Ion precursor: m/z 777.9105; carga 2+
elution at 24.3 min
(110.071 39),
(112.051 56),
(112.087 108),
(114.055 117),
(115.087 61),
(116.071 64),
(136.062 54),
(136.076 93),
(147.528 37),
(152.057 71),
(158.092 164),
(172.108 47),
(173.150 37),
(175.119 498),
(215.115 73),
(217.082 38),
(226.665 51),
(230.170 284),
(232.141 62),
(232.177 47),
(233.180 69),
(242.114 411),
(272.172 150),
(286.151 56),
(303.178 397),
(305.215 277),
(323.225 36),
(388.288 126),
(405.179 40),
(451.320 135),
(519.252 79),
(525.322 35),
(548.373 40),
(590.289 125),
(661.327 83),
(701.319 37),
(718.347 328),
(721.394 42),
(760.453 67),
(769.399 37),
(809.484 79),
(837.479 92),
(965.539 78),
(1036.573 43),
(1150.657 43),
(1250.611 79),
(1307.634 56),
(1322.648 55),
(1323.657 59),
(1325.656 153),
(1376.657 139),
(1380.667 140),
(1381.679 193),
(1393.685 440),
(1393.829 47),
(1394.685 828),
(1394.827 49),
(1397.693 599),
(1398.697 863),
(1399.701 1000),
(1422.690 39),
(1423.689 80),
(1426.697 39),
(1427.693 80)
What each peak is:
m/z 175.12: y1+ +R
m/z 232.14: y2+ +G
m/z 303.18: y3+ +A
m/z 519.25: y5+ +SE
m/z 590.29: y6+ +A
m/z 661.33: y7+ +A
m/z 718.35: y8+ +G
m/z 1150.66: y9+ +K(+304.21)
m/z 721.39: y11++ +QY
m/z 114.06: b1+ +(+42.01)-A
m/z 242.11: b2+ +Q
m/z 405.18: b3+ +Y
m/z 837.48: b4+ +K(+304.21)
m/z 965.54: b6+ +GA
m/z 1036.57: b7+ +A
m/z 158.09: y1-NH3+
m/z 215.12: y2-NH3+
m/z 286.15: y3-NH3+
m/z 701.32: y8-NH3+
m/z 809.48: a4+
m/z 769.40: parent-NH3++
m/z 112.09: immonium R-NH3
m/z 136.08: immonium Y
m/z 305.22: cleaved tag
Peptide matches:
* (+42.01)-AQYK(+304.21)GAASEAGR | very high, 99%
Monoisotopic mass: 1553.8123 Da; Precursor mass error: -3.7 ppm; Share of listed intensity explained: 34%; Bond coverage: 10 of 11; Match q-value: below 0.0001; Taxon: Homo sapiens; Precursor neutral mass: 1553.806 Da; Order taken from the database: S8-E9

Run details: Sample from Homo sapiens. Sample details: strain: LNCaP; material: nuclear lysate. Proteins were subjected to digestion with trypsin. Spectra were acquired by HCD fragmentation; the instrument was Orbitrap Exploris 480.